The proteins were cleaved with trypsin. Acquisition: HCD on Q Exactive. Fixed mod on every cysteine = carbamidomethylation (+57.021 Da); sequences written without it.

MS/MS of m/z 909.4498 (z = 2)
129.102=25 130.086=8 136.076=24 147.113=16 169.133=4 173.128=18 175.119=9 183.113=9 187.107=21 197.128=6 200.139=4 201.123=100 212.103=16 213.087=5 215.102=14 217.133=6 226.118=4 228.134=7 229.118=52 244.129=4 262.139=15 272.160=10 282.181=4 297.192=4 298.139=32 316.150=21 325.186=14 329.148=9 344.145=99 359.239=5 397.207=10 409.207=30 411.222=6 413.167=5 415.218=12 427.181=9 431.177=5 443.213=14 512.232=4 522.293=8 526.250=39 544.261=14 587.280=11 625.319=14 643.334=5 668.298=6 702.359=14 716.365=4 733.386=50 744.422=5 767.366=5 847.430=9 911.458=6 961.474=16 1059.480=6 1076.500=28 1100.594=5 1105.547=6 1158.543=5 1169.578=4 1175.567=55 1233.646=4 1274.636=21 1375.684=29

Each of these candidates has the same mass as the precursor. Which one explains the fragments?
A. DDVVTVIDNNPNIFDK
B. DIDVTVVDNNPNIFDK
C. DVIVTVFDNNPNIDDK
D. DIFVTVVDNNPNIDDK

B, which is DIDVTVVDNNPNIFDK. The matched b and y ions number 8 for A, 16 for B, 3 for C and 3 for D.

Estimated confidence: confident
Identified fragments:
129.102,y1-H2O
130.086,y1-NH3
147.113,y1
187.107,int. DV-CO
200.139,int. NI-CO
201.123,a2
212.103,int. NP
215.102,int. DV
228.134,int. NI
229.118,b2
244.129,y2-H2O
262.139,y2
316.150,a3
325.186,int. PNI
344.145,b3
409.207,y3
415.218,a4
443.213,b4
522.293,y4
526.250,b5-H2O
544.261,b5
587.280,int. PNIFD
625.319,b6-H2O
643.334,b6
716.365,y6-NH3
733.386,y6
847.430,y7
961.474,y8
1059.480,y9-NH3
1076.500,y9
1158.543,y10-NH3
1175.567,y10
1274.636,y11
1375.684,y12